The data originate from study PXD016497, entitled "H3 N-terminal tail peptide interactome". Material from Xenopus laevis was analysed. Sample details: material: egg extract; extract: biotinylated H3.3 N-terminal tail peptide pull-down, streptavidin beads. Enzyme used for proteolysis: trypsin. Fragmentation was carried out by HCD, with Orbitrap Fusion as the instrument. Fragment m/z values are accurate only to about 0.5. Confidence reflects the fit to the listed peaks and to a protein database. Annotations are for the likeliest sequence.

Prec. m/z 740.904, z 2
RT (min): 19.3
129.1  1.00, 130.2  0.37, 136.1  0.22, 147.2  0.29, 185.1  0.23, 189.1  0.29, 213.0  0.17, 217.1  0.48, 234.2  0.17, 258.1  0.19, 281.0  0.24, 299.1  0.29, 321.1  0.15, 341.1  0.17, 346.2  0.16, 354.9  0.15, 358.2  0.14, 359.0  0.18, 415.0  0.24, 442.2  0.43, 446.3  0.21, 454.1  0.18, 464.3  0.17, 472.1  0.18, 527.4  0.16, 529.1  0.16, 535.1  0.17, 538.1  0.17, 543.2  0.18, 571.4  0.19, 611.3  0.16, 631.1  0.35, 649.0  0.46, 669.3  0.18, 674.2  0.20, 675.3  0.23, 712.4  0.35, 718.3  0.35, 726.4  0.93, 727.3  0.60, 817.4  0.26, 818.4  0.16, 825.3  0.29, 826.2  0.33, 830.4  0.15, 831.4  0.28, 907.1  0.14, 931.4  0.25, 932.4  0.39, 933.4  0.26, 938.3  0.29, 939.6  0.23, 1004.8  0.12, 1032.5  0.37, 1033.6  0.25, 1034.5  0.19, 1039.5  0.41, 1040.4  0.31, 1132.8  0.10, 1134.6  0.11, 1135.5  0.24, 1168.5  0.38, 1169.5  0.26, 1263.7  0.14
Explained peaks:
m/z 147.2: y1
m/z 234.2: y2
m/z 669.3: y7
m/z 726.4: y8
m/z 825.3: y9
m/z 1039.5: y11
m/z 1168.5: y12
m/z 649.0: y13 2+
m/z 185.1: b2
m/z 442.2: b4
m/z 543.2: b5
m/z 129.1: y1-H2O
m/z 939.6: b10-NH3
m/z 938.3: y10 or b10-H2O
m/z 1040.4: y11 iso1
m/z 1169.5: y12 iso1
Sequences that fit:
* ALKETLVGGSSGFSK	high
Elemental formula: C65H109N17O22
Monoisotopic mass: 1479.7933 Da
Share of listed intensity explained: 35%
Precursor neutral mass: 1479.793 Da
Residues the ladder does not order: A1-L2, G9-F13